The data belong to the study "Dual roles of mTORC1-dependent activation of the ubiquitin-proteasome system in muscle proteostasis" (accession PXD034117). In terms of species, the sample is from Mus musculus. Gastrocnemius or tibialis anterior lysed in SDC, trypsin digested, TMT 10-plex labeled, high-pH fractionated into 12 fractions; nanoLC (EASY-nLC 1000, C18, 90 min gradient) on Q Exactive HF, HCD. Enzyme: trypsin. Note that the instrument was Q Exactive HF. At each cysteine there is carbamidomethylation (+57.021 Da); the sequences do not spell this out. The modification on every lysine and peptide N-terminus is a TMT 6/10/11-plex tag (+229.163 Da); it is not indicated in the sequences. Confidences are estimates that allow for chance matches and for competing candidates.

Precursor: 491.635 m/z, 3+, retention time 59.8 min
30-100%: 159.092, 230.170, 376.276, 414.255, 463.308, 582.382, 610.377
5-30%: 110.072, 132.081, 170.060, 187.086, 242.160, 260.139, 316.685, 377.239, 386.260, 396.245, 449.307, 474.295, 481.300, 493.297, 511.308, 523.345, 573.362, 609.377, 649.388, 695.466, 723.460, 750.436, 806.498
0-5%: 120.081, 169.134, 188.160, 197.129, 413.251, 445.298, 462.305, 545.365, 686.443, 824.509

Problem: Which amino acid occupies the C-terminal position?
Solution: Lysine, i.e. K.

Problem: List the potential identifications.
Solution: PSPVITWSK - 99%

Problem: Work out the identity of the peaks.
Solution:
* 159.09 = W immonium
* 169.13 = int. PV-CO
* 197.13 = int. PV
* 230.17 = intact tag
* 316.69 = y3-NH3++
* 376.28 = y1
* 386.26 = a2
* 396.25 = b2-H2O
* 414.26 = b2
* 445.30 = y2-H2O
* 463.31 = y2
* 493.30 = b3-H2O
* 511.31 = b3
* 582.38 = a4
* 610.38 = b4
* 649.39 = y3
* 695.47 = a5
* 723.46 = b5
* 750.44 = y4
* 806.50 = b6-H2O
* 824.51 = b6